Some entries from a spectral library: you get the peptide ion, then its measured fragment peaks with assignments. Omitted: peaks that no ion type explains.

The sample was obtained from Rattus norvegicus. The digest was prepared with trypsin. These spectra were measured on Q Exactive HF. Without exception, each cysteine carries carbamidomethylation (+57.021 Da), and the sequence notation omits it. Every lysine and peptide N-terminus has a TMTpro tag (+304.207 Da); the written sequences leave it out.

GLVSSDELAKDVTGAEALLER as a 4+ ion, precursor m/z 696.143
175.119	11	y(1)
187.108	4	VS internal
203.066	4	SD internal
245.077	12	DE internal
272.088	8	SSD-H2O internal
290.098	7	SSD internal
304.162	3	y(2)
305.214	13	cleaved tag
332.109	6	SDE internal
362.236	4	b(1)
417.245	6	y(3)
419.141	5	SSDE internal
447.325	3	a(2)
475.320	33	b(2)
504.347	11	AK internal
530.330	7	y(4)
546.393	3	a(3)
548.336	20	KD internal
574.388	66	b(3)
601.367	19	y(5)
617.431	6	LAK internal
619.373	39	AKD internal
643.410	11	b(4)-H2O
647.405	4	KDV internal
661.420	36	b(4)
718.442	5	AKDV internal
730.442	4	b(5)-H2O
732.458	15	LAKD internal
748.453	17	b(5)
801.444	10	y(7)
845.469	8	b(6)-H2O
858.467	49	y(8)
863.480	43	b(6)
959.515	100	y(9)
964.529	5	a(7)
974.512	4	b(7)-H2O
992.522	79	b(7)
1058.584	14	y(10)
1105.606	7	b(8)
1173.611	23	y(11)
1176.644	4	b(9)
1605.913	26	y(12)
1608.945	11	b(10)
1658.939	4	y(13)-H2O
1676.949	32	y(13)
1723.971	37	b(11)
1790.034	11	y(14)
1823.041	6	b(12)
Probability correct: 99%